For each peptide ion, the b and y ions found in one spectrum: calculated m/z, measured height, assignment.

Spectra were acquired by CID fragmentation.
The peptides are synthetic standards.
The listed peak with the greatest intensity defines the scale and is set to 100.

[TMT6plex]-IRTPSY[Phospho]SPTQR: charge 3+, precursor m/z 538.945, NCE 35
175.119	45	y1
250.181	61	b2²⁺
251.143	11	y4²⁺
294.659	4	y5²⁺
300.705	55	b3²⁺
303.178	39	y2
343.254	21	b1
349.232	9	b4²⁺
392.748	27	b5²⁺
404.225	13	y3
416.173	3	y6²⁺
459.689	8	y7²⁺
499.355	45	b2
501.278	100	y4
508.216	55	y8²⁺
514.262	30	b6²⁺
557.778	79	b7²⁺
558.740	12	y9²⁺
588.310	58	y5
600.403	7	b3
606.305	16	b8²⁺
636.790	13	y10²⁺
656.829	48	b9²⁺
697.456	10	b4
720.858	96	b10²⁺
784.488	3	b5
831.340	28	y6
918.372	17	y7
1015.424	46	y8
1027.517	3	b6
1114.550	7	b7
1116.472	8	y9

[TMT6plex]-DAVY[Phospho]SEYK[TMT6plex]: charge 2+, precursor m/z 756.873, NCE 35
345.197	87	b1
376.276	32	y1
416.234	44	b2
515.303	38	b3
539.339	69	y2
549.260	1	y6²⁺
668.382	11	y3
758.332	1	b4
845.364	6	b5
974.407	38	b6
998.443	42	y5
1097.512	42	y6
1137.470	28	b7
1168.549	100	y7

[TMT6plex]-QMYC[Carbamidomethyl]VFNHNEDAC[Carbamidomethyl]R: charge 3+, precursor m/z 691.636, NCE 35
335.150	10	y2
358.229	3	b1
406.187	56	y3
451.183	41	y7²⁺
489.269	13	b2
508.204	15	y8²⁺
521.214	26	y4
581.738	28	y9²⁺
650.256	31	y5
652.333	18	b3
655.305	87	b8²⁺
712.326	26	b9²⁺
764.299	67	y6
776.847	26	b10²⁺
792.820	5	y12²⁺
812.363	33	b4
834.361	100	b11²⁺
858.340	8	y13²⁺
869.879	18	b12²⁺
901.358	38	y7
911.432	51	b5
949.895	26	b13²⁺
1015.401	21	y8
1058.500	18	b6
1162.469	10	y9
1172.543	33	b7

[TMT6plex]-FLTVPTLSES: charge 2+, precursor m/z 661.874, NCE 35
235.092	1	y2
322.124	5	y3
377.239	1	b1
435.209	3	y4
490.323	3	b2
536.256	15	y5
591.370	12	b3
633.309	76	y6
690.439	100	b4
732.377	2	y7
833.425	2	y8
888.539	7	b6
946.509	1	y9
1001.623	21	b7
1088.655	8	b8

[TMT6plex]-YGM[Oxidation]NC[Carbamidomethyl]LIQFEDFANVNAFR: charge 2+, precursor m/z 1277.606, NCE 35
938.484	100	y8
984.448	10	b6
1053.511	30	y9
1097.532	10	b7
1182.554	20	y10
1225.591	10	b8
1329.622	20	y11
1457.681	30	y12
1501.702	10	b10
1570.765	20	y13
1616.729	40	b11

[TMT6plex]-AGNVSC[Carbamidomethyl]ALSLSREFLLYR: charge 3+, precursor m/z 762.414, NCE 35
301.207	6	b1
338.182	6	y2
356.213	3	y5²⁺
358.229	4	b2
451.266	6	y3
472.272	27	b3
498.785	3	y7²⁺
542.301	3	y8²⁺
564.350	7	y4
571.340	19	b4
598.843	1	y9²⁺
642.359	9	y10²⁺
658.372	13	b5
698.901	7	y11²⁺
711.419	30	y5
723.390	10	b12²⁺
734.420	24	y12²⁺
787.912	36	b13²⁺
814.435	4	y13²⁺
818.403	13	b6
840.461	21	y6
857.951	12	y14²⁺
861.446	57	b14²⁺
889.440	33	b7
907.485	12	y15²⁺
917.988	87	b15²⁺
964.507	10	y16²⁺
974.530	100	b16²⁺
993.017	43	y17²⁺
996.562	3	y7
1002.524	13	b8
1056.062	87	b17²⁺
1089.556	7	b9
1202.640	3	b10
1289.672	1	b11

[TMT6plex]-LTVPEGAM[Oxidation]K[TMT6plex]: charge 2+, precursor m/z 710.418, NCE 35
343.254	24	b1
376.276	8	y1
439.236	4	y6²⁺
444.302	43	b2
523.311	3	y2
543.370	97	b3
594.348	1	y3
640.423	2	b4
651.370	16	y4
769.466	18	b5
780.412	2	y5
826.487	3	b6
877.465	100	y6
897.524	5	b7
976.534	10	y7
1044.560	3	b8
1077.581	20	y8

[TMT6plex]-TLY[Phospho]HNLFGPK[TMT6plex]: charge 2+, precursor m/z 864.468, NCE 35
331.218	1	b1
376.276	30	y1
444.302	1	b2
473.328	12	y2
530.350	10	y3
599.797	3	b7²⁺
628.307	4	b8²⁺
642.821	2	y8²⁺
676.834	4	b9²⁺
677.418	9	y4
687.332	5	b3
699.363	4	y9²⁺
790.502	14	y5
824.391	100	b4
904.545	10	y6
938.433	6	b5
1041.604	6	y7
1051.517	6	b6
1198.586	8	b7
1255.607	6	b8
1284.634	2	y8
1352.660	7	b9

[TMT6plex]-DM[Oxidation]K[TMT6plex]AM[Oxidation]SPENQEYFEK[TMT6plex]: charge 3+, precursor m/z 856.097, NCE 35
345.197	25	b1
505.318	25	y2
652.387	75	y3
690.849	25	b8²⁺
747.870	50	b9²⁺
811.900	50	b10²⁺
815.450	100	y4
876.421	50	b11²⁺
944.493	50	y5
957.953	50	b12²⁺
1031.487	25	b13²⁺
1096.008	25	b14²⁺
1111.547	25	y14²⁺
1186.594	25	y7